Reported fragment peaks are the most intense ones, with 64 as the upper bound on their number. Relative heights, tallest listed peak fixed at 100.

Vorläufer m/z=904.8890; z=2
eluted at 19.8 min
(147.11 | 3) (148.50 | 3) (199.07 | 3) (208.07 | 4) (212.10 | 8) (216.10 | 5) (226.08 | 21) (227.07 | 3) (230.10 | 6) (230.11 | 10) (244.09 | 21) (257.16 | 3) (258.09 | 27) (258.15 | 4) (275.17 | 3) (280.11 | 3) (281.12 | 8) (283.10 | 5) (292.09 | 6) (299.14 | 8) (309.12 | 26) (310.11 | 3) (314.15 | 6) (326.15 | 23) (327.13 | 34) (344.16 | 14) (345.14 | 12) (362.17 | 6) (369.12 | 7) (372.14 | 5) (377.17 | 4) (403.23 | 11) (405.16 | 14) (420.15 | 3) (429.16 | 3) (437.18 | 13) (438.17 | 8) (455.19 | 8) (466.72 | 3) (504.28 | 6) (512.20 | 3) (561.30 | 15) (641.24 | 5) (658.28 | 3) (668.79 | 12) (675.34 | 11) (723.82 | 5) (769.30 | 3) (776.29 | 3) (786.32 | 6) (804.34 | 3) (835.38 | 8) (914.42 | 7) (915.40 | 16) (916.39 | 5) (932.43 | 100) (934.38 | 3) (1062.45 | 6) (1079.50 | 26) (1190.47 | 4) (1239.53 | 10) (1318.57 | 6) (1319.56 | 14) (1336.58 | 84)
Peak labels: 932.43 y9+; 1336.58 y12+; 327.13 b3-H2O+; 258.09 internal PC(cam); 1079.50 y10+; 326.15 internal NTQ-H2O; 244.09 b2+; 226.08 b2-H2O+; 915.40 y9-NH3+; 561.30 y6+; 1319.56 y12-NH3+; 344.16 internal NTQ; 405.16 internal PC(cam)F; 668.79 y12++; 345.14 b3+; 675.34 y7+; 403.23 y4+; 230.11 internal TQ; 1239.53 y11+; 835.38 y8+; 212.10 internal TQ-H2O; 455.19 b4-H2O+; 914.42 y9-H2O+; 230.10 internal PC(cam)-CO; 1318.57 y12-H2O+; 504.28 y5+; 216.10 a2+; 723.82 y13-H2O++; 372.14 internal PC(cam)N; 258.15 y2-NH3+; 466.72 y9++; 147.11 y1+; 275.17 y2+; 776.29 internal PC(cam)FPC(cam)N; 429.16 internal PC(cam)NG; 257.16 y2-H2O+; 227.07 b2-NH3+
Assignment: ENTQPC(cam)FPC(cam)NGTGAQK, high, 99%
Modified residues: carbamidomethylation on C6 and carbamidomethylation on C9
Monoisotopic mass: 1807.7618 Da
Mass error: +0.9 ppm
Explained intensity: 78%
Bonds covered: 13 of 15
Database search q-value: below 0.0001
Order taken from the database: E1-N2, G13-A14

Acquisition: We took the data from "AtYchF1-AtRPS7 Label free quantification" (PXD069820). Sample origin: Arabidopsis thaliana. Experimental condition: material: whole seedlings; time: 11 days old. Proteins were proteolysed with trypsin. Instrument = Orbitrap Fusion Lumos; fragmentation = HCD.